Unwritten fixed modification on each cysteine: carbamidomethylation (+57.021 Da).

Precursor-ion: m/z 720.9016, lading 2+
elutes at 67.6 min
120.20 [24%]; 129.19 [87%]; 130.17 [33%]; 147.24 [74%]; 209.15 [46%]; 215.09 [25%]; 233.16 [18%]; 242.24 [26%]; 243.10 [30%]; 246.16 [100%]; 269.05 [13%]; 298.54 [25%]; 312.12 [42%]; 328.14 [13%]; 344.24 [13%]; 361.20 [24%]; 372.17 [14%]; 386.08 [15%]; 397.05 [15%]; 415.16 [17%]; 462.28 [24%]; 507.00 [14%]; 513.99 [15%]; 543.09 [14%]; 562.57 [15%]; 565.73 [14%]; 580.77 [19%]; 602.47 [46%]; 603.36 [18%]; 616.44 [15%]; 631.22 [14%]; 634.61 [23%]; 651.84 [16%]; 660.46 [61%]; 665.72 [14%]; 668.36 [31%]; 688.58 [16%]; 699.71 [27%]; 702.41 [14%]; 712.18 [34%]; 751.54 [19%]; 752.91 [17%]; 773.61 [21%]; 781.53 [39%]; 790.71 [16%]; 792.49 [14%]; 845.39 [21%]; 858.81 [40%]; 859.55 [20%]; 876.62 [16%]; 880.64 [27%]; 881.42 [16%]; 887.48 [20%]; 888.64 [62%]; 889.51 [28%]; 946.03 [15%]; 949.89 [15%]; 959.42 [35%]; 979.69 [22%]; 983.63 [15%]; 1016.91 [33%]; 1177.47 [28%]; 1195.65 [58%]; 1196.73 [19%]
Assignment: (-17.03)-QAELKDIVVTDVK (very strong, 99%)
Precursor error: +1.0 ppm
Explained intensity: 48%
Bonds covered: 11 of 12
From protein: RNA polymerase sigma factor RpoD (rpoD, A0A2N9AYB8)
Location: 298-310
Species: Methylorubrum extorquens
Neutral mass: 1439.789 Da
Explained peaks: 129.19: y1-H2O+; 147.24: y1+; 246.16: y2+; 312.12: b3+; 344.24: y3-NH3+; 361.20: y3+; 462.28: y4+; 565.73: y10++; 660.46: y6+; 665.72: y12++; 668.36: b6+; 712.18: precursor-H2O++; 773.61: y7+; 781.53: b7+; 880.64: b8+; 888.64: y8+; 889.51: y8+ M+1; 979.69: b9+; 1016.91: y9+; 1195.65: b11+; 1196.73: b11+ M+1

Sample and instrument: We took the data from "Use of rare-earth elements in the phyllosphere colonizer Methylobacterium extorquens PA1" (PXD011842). Source organism: Methylorubrum extorquens PA1. Recorded for this sample: strain: PA1; material: bacterial cells. Digestion enzyme: trypsin. Spectra from Orbitrap Fusion, fragmentation method HCD. Expect fragment mass errors of up to 0.5 m/z.